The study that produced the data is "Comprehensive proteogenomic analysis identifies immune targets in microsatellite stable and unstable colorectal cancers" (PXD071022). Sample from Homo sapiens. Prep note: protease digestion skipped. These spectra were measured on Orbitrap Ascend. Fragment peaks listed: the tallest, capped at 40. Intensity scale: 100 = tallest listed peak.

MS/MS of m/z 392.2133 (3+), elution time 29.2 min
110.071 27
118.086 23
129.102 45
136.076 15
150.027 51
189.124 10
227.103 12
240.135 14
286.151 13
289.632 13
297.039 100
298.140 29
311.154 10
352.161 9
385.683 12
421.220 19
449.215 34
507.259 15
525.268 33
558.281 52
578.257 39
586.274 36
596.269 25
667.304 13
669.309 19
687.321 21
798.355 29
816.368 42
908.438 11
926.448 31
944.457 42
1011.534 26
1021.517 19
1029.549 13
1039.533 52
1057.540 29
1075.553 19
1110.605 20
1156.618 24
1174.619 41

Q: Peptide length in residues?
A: 9 amino acid residues.

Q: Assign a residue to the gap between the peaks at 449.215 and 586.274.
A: The residue mass of histidine (H) is 137.059, which matches the gap of 137.059.

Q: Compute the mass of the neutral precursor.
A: In daltons, 1173.618, from (m/z − 1.00728) × 3.

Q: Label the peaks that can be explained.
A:
- y1 +V, 118.086
- b2 +RE, 286.151
- b3 +Y, 449.215
- b4 +H, 586.274
- b5 +T, 687.321
- b6 +E, 816.368
- b7 +K, 944.457
- b8 +L, 1057.540
- b5-H2O, 669.309
- b6-H2O, 798.355
- b7-H2O, 926.448
- b8-H2O, 1039.533
- a3, 421.220
- a4, 558.281
- a8, 1029.549
- precursor, 1174.619
- immonium H, 110.071
- immonium Y, 136.076

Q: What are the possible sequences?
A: REYHTEKLV
Match confidence: 0.99
Alternative assignments: none

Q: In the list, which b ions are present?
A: b2, b3, b4, b5, b6, b7 and b8.

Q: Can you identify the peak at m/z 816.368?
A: The ion b6 accounts for m/z 816.368: the first 6 residues (REYHTE), charge 1+.

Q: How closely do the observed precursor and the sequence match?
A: The calculated m/z comes out at 392.2120, for an error of +3.3 ppm.

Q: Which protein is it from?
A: Fibrinogen alpha chain (FGA, P02671), residues 426 to 434.